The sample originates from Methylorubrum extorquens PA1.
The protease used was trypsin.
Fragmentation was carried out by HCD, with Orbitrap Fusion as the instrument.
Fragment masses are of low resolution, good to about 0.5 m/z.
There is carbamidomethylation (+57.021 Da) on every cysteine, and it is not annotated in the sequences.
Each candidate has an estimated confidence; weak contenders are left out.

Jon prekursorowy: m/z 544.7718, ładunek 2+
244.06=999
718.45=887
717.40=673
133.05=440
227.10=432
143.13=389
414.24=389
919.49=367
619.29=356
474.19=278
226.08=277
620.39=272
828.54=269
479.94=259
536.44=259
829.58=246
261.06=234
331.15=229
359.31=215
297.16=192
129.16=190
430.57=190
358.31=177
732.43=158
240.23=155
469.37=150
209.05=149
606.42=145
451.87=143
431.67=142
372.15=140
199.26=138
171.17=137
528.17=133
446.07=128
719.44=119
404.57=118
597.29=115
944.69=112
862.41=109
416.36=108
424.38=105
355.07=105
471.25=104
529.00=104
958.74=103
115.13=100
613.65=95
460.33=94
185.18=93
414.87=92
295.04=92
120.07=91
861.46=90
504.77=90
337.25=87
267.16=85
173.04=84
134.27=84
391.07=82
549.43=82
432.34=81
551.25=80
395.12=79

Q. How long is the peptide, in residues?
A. Length: 10 residues.

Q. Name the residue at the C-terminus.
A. Lysine (K).

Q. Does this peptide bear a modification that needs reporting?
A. No.

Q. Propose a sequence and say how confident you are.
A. {"DQQPAAFSPK": "99%"}

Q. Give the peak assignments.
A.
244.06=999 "b2 or y2"
718.45=887 "n/a"
717.40=673 "y7"
133.05=440 "n/a"
227.10=432 "b2-NH3 or y2-NH3"
143.13=389 "n/a"
414.24=389 "y8-H2O++"
919.49=367 "n/a"
619.29=356 "n/a"
474.19=278 "n/a"
226.08=277 "b2-H2O"
620.39=272 "n/a"
828.54=269 "n/a"
479.94=259 "n/a"
536.44=259 "n/a"
829.58=246 "n/a"
261.06=234 "n/a"
331.15=229 "y3"
359.31=215 "y7++"
297.16=192 "n/a"
129.16=190 "n/a"
430.57=190 "n/a"
358.31=177 "n/a"
732.43=158 "n/a"
240.23=155 "n/a"
469.37=150 "n/a"
209.05=149 "n/a"
606.42=145 "n/a"
451.87=143 "n/a"
431.67=142 "n/a"
372.15=140 "b3"
199.26=138 "n/a"
171.17=137 "n/a"
528.17=133 "n/a"
446.07=128 "n/a"
719.44=119 "n/a"
404.57=118 "n/a"
597.29=115 "n/a"
944.69=112 "n/a"
862.41=109 "n/a"
416.36=108 "n/a"
424.38=105 "n/a"
355.07=105 "b3-NH3"
471.25=104 "n/a"
529.00=104 "n/a"
958.74=103 "n/a"
115.13=100 "n/a"
613.65=95 "n/a"
460.33=94 "n/a"
185.18=93 "n/a"
414.87=92 "n/a"
295.04=92 "n/a"
120.07=91 "Imm-F"
861.46=90 "n/a"
504.77=90 "n/a"
337.25=87 "n/a"
267.16=85 "n/a"
173.04=84 "n/a"
134.27=84 "n/a"
391.07=82 "n/a"
549.43=82 "n/a"
432.34=81 "n/a"
551.25=80 "n/a"
395.12=79 "n/a"

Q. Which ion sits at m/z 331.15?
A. That peak, m/z 331.15, is y3: the last 3 residues (SPK), charge 1+.

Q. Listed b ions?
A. b3.